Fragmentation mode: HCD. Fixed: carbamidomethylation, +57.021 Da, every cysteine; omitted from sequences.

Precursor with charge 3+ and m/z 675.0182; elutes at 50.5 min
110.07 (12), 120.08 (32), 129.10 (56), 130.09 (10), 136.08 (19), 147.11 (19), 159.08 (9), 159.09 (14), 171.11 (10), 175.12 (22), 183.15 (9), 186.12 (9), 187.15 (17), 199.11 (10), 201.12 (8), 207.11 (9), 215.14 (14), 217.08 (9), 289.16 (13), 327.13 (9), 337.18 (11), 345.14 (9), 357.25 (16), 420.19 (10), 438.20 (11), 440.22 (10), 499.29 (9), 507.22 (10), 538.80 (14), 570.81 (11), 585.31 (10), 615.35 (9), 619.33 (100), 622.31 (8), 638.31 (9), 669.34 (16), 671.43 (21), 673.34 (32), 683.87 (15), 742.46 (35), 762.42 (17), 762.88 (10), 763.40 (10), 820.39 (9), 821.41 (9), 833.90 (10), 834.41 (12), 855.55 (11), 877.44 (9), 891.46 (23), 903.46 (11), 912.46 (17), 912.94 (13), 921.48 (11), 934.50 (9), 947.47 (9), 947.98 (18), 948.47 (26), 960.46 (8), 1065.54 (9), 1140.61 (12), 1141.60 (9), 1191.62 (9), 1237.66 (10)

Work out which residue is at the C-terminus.
Lysine, symbol K.

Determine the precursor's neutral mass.
From (m/z − 1.00728) × 3 we get 2022.033 Da.

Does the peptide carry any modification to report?
No, nothing to report.

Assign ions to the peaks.
- 147.11: y1
- 357.25: y3
- 615.35: y6
- 762.42: y7
- 891.46: y8
- 538.80: y10^2
- 1191.62: y11
- 762.88: y13^2
- 820.39: y14^2
- 912.46: y16^2
- 947.98: y17^2
- 499.29: b5
- 947.47: b8
- 833.90: b15^2
- 129.10: y1-H2O
- 130.09: y1-NH3
- 903.46: y16-H2O^2
- 622.31: b11-H2O^2
- 669.34: prec-NH3^3
- 120.08: imm(F)
- 159.09: imm(W)
- 834.41: b15^2 13C
- 948.47: y17^2 13C

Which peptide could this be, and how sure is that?
  KAAIDWFDGKEFSGNPIK (99%)